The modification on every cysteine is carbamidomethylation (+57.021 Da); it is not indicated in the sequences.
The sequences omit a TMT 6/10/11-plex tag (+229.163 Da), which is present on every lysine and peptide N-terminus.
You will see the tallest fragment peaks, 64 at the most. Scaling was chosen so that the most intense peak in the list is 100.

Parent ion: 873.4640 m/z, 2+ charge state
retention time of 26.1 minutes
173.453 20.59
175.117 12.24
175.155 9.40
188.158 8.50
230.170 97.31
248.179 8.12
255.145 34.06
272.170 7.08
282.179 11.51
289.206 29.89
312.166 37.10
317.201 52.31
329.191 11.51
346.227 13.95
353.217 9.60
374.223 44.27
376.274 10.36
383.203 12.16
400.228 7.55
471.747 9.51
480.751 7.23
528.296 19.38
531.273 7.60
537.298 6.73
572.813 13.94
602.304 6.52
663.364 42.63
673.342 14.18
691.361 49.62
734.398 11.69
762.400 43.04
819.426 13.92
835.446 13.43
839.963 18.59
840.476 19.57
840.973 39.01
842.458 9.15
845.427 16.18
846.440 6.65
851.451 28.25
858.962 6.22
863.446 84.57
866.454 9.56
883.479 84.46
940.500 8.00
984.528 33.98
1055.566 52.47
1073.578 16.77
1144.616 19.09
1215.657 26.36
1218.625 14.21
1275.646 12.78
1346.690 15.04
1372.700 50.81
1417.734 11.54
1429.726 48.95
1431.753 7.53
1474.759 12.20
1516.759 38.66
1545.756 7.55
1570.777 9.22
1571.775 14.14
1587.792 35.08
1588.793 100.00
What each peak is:
230.170  cleaved tag
863.446  b7
883.479  y9
1055.566  y11
317.201  b1
1372.700  y14
691.361  b5
1429.726  y15
374.223  b2
762.400  b6
663.364  a5
312.166  y3-NH3
255.145  y2-NH3
984.528  y10
289.206  a1
1215.657  b11
528.296  b4
1144.616  b10
1073.578  b9
845.427  b7-H2O
1346.690  b12
1218.625  y12
673.342  y7
346.227  a2
835.446  a7
1275.646  y13
175.117  y1
1474.759  b14
383.203  y4-NH3
734.398  a6
1417.734  b13
282.179  internal PLA
329.191  y3
353.217  internal PLAA
866.454  y9-NH3
531.273  y5
400.228  y4
272.170  y2
602.304  y6
Proposed peptide: SGPGYATPLAAMAGPR
Probability correct: 0.99
Theoretical neutral mass: 1744.9133 Da; Precursor error: +0.1 ppm; Bond coverage: 14 of 15; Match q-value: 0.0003; Neutral mass: 1744.913 Da

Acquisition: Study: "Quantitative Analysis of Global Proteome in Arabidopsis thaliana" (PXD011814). Source organism: Arabidopsis thaliana. The sample: material: seedling. Proteolysis: trypsin. Recorded with HCD fragmentation (instrument: Q Exactive).